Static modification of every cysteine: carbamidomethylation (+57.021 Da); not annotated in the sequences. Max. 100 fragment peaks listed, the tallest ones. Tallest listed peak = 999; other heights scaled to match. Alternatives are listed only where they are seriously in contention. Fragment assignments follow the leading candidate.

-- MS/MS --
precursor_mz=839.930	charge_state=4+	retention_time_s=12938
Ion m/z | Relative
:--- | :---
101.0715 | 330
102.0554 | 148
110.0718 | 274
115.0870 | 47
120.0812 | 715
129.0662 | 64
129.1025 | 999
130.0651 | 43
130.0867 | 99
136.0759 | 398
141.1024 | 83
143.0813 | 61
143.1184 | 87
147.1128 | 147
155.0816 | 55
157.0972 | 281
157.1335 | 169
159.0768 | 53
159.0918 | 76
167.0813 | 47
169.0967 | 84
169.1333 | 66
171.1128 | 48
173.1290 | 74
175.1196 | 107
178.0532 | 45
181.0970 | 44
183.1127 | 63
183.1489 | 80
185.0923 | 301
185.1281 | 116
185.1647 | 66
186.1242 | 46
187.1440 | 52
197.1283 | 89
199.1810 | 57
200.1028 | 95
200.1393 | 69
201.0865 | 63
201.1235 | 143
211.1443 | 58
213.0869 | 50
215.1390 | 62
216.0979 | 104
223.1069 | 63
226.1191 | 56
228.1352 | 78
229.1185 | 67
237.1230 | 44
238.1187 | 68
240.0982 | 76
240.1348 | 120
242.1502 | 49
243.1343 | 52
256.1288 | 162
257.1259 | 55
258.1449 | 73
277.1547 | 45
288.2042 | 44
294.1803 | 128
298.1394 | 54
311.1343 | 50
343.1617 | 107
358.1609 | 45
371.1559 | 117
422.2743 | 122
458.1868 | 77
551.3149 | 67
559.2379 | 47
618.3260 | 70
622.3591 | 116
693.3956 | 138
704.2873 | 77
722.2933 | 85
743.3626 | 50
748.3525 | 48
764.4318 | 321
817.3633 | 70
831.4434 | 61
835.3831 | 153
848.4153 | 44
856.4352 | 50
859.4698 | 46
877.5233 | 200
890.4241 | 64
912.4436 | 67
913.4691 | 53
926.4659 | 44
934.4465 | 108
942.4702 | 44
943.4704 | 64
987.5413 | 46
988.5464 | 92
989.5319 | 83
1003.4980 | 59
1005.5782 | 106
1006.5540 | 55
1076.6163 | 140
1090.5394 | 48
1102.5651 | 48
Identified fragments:
y(1): 147.1128
y(2): 294.1803
y(3): 422.2743
y(4): 551.3149
y(5): 622.3591
y(6): 693.3956
y(7): 764.4318
y(8): 877.5233
y(9): 1005.5782
y(10): 1076.6163
b(2): 185.0923
b(3): 256.1288
b(4): 343.1617
b(5): 458.1868
b(6): 559.2379
b(7): 722.2933
b(8): 835.3831
b(9): 934.4465
b(17)(2+): 912.4436
y(1)-H2O: 129.1025
y(1)-NH3: 130.0867
y(2)-NH3: 277.1547
y(9)-NH3: 988.5464
b(2)-H2O: 167.0813
b(3)-H2O: 238.1187
b(7)-H2O: 704.2873
b(8)-H2O: 817.3633
b(19)-H2O(2+): 1003.4980
a(2): 157.0972
a(3): 228.1352
int(AA-CO): 115.0870
int(PA-CO): 141.1024
int(AA): 143.0813
int(LA-CO): 157.1335
int(AS): 159.0768
int(PA): 169.0967
int(LS-CO): 173.1290
int(LS-H2O): 183.1127
int(LA): 185.1281
int(QA): 200.1028
int(AK): 200.1393
int(EA): 201.0865
int(LS): 201.1235
int(IE-CO): 215.1390
int(SQ): 216.0979
int(DL): 229.1185
int(EK-H2O): 240.1348
int(QL): 242.1502
int(IE): 243.1343
int(QQ): 257.1259
int(EK): 258.1449
int(IED): 358.1609
int(PASD): 371.1559
imm Q: 101.0715
imm E: 102.0554
imm F: 120.0812
imm Y: 136.0759
Top candidate: SPASDTYIVFGEAKIEDLSQQAQLAAAEKFK at M+1 - about even, 60% or SPASDTYIVFGEAKIEDLSQ[+0.9840]QAQLAAAEKFK - less likely, 15% or SPASDTYIVFGEAKIEDLSQQ[+0.9840]AQLAAAEKFK - less likely, 15%
Neutral mass: 3355.691 Da (M+1 peak)

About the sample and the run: The sample material stems from Homo sapiens. Sample details: material: peripheral blood mononuclear cells; treatment: inflammatory stimulation; extract: cytoplasmic protein fraction; method: Q Exactive, shotgun LC-MS/MS. Protease: trypsin. Tandem mass spectra were obtained by HCD.